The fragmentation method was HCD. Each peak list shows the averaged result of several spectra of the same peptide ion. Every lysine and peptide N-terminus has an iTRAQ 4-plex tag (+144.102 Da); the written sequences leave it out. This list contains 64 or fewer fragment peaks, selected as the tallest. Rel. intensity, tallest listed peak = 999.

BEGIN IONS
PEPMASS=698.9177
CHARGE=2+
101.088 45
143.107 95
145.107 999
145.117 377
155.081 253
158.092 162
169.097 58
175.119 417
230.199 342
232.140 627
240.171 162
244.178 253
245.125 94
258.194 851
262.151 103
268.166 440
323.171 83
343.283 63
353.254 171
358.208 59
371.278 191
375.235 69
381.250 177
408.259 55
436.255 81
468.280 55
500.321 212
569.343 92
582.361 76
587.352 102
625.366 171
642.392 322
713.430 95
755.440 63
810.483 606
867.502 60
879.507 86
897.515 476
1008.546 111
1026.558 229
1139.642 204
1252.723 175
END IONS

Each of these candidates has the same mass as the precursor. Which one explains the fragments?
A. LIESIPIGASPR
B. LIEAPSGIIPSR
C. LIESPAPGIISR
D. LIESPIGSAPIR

The answer is C.

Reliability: 0.99
Ion assignments: 145.107 (tag ion); 155.081 (internal-PG); 158.092 (y(1)-NH3); 169.097 (internal-PA); 175.119 (y(1)); 230.199 (a(1)); 245.125 (y(2)-NH3); 258.194 (b(1)); 262.151 (y(2)); 268.166 (internal-PGI); 323.171 (internal-PAPG); 343.283 (a(2)); 358.208 (y(3)-NH3); 371.278 (b(2)); 375.235 (y(3)); 381.250 (internal-PGII); 436.255 (internal-PAPGI); 468.280 (internal-PGIIS); 500.321 (b(3)); 569.343 (b(4)-H2O); 587.352 (b(4)); 625.366 (y(6)-NH3); 642.392 (y(6)); 713.430 (y(7)); 755.440 (b(6)); 810.483 (y(8)); 879.507 (y(9)-H2O); 897.515 (y(9)); 1008.546 (y(10)-H2O); 1026.558 (y(10)); 1139.642 (y(11))